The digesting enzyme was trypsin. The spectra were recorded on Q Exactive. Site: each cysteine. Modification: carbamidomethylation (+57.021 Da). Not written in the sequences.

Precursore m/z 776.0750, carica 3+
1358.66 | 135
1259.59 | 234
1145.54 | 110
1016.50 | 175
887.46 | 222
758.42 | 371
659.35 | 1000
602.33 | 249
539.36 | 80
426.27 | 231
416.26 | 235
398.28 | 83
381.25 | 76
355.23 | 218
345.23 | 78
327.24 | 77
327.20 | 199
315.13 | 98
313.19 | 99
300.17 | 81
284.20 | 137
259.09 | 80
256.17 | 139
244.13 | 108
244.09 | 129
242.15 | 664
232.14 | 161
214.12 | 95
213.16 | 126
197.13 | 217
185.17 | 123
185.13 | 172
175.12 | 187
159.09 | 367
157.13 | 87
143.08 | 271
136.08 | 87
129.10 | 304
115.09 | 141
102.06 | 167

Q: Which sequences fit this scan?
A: AAVLALWDKVNEEEVGGEALGR
Confidence in the match: firm
Close rivals: nothing close

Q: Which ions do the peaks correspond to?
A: 175.12 is y1, 232.14 is y2, 345.23 is y3, 416.26 is y4, 602.33 is y6, 659.35 is y7, 758.42 is y8, 887.46 is y9, 1016.50 is y10, 1145.54 is y11, 1259.59 is y12, 1358.66 is y13, 143.08 is b2, 242.15 is b3, 355.23 is b4, 426.27 is b5, 539.36 is b6, 115.09 is a2, 327.24 is a4, 398.28 is a5, 157.13 is internal LA-CO, 185.13 is internal LA, 185.17 is internal VL-CO, 213.16 is internal VL, 214.12 is internal VN, 244.09 is internal NE, 244.13 is internal DK, 259.09 is internal EE, 284.20 is internal AVL, 300.17 is internal LW, 315.13 is internal GGEA, 102.06 is E immonium, 159.09 is W immonium

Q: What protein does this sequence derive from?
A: Hemoglobin subunit beta (HBB, P02062), residues 9 to 30.

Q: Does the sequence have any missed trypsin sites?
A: 1 in total, after K9.

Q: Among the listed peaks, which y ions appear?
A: y1, y2, y3, y4, y6, y7, y8, y9, y10, y11, y12 and y13.

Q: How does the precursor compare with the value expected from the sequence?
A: Calculated m/z 776.0728 implies an error of +2.9 ppm.